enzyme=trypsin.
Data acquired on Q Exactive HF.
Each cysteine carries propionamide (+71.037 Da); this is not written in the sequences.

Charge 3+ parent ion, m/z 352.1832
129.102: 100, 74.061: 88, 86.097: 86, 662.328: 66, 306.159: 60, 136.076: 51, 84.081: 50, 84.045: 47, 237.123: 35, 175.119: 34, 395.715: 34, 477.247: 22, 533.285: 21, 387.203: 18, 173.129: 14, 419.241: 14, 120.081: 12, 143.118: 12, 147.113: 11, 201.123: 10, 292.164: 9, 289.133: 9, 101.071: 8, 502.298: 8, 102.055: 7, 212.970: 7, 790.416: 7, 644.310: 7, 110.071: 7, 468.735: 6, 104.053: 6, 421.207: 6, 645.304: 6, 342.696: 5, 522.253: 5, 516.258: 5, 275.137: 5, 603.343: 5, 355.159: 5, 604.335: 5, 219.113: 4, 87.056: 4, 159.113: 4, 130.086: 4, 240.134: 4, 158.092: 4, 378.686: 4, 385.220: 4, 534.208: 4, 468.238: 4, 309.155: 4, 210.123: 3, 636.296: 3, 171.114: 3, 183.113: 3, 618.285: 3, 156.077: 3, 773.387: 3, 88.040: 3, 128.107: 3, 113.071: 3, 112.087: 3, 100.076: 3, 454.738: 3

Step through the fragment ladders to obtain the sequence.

In neutral form, the 3+ precursor at m/z 352.1832 has a mass of 1053.528 Da.

y-ion series, C-terminus onward, starting at 19.018 (water plus a proton):
y1 175.119: +156.101 = R
y2 306.159: +131.040 = M
y3 419.241: +113.082 = L/I
y4 533.285: +114.044 = N
y5 662.328: +129.043 = E
y6 790.416: +128.088 = K
Step from the final y ion to the whole peptide (MH+): 264.12 = a gap that could be T + Y

b ladder from the N-terminus, baseline proton = 1.007:
b? 522.253: +521.246 = unidentified residues
b? 636.296: +114.043 = N
Difference between MH+ less water and the last b ion: 400.23 = unidentified residues

These steps get as far as [264.12 Da]KENLMR, leaving the gaps open. Leu and Ile weigh the same, so both are written L.

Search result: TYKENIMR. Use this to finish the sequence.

264.12: TY, 264.111 by calculation
Its calculated mass is 1053.528 Da, and the precursor gives 1053.528.

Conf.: very high
Labelled peaks: 74.061 = a1+, 84.045 = E-H2O immonium, 84.081 = K-NH3 immonium, 86.097 = L/I immonium, 87.056 = N immonium, 102.055 = E immonium, 104.053 = M immonium, 112.087 = R-NH3 immonium, 136.076 = Y immonium, 158.092 = y1-NH3+, 175.119 = y1+, 210.123 = y3++, 237.123 = a2+, 289.133 = y2-NH3+, 292.164 = YK internal, 306.159 = y2+, 387.203 = y6-NH3++, 395.715 = y6++, 419.241 = y3+, 421.207 = YKE internal, 468.238 = y7-H2O++, 468.735 = y7-NH3++, 477.247 = y7++, 516.258 = y4-NH3+, 522.253 = b4+, 533.285 = y4+, 618.285 = b5-H2O+, 636.296 = b5+, 644.310 = y5-H2O+, 645.304 = y5-NH3+, 662.328 = y5+, 773.387 = y6-NH3+, 790.416 = y6+